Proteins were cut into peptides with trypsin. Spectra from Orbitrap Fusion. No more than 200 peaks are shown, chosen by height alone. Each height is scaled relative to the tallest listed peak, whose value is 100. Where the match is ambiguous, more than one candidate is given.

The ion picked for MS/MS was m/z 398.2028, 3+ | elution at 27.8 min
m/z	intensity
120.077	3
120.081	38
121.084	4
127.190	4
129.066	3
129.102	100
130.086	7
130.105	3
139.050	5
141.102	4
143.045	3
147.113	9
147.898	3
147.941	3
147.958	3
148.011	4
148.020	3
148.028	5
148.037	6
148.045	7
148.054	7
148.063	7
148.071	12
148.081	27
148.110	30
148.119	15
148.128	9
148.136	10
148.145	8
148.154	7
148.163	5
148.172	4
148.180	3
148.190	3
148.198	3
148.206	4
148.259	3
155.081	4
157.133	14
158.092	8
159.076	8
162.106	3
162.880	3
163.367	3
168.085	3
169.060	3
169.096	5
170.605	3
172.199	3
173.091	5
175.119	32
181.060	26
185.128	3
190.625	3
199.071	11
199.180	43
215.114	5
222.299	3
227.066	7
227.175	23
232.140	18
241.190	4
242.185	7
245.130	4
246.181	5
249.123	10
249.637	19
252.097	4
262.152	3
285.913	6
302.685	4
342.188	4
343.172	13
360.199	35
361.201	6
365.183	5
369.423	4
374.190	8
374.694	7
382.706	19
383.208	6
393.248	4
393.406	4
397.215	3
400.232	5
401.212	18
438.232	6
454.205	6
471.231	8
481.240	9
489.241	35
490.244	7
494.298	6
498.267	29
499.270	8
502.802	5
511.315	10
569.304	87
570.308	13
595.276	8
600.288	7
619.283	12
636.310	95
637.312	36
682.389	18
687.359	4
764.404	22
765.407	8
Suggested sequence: EDALKFEQGR
ID confidence: 0.99
Monoisotopic mass: 1191.5884 Da; Mass error: -1.5 ppm; Share of listed intensity explained: 34%; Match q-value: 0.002; Observed mass: 1191.587 Da; Order not fixed by the main ion series: E1-L4
Explained peaks:
  175.119 y_1
  232.140 y_2
  360.199 y_3
  489.241 y_4
  636.310 y_5
  764.404 y_6
  382.706 y_6++
  158.092 y_1-NH3
  215.114 y_2-NH3
  342.188 y_3-H2O
  343.172 y_3-NH3
  471.231 y_4-H2O
  619.283 y_5-NH3
  374.190 y_6-NH3++
  227.066 b_2-H2O
  120.081 immonium F
  121.084 immonium F M+1
  361.201 y_3 M+1
  374.694 y_6-NH3++ M+1
  383.208 y_6++ M+1
  490.244 y_4 M+1
  637.312 y_5 M+1
  765.407 y_6 M+1
Probable second peptide in the scan: IIAPPER, charge 2, m/z 398.24; its peaks: b_2 227.175, y_3 401.212, y_4 498.267, y_5 569.304, y_6 682.389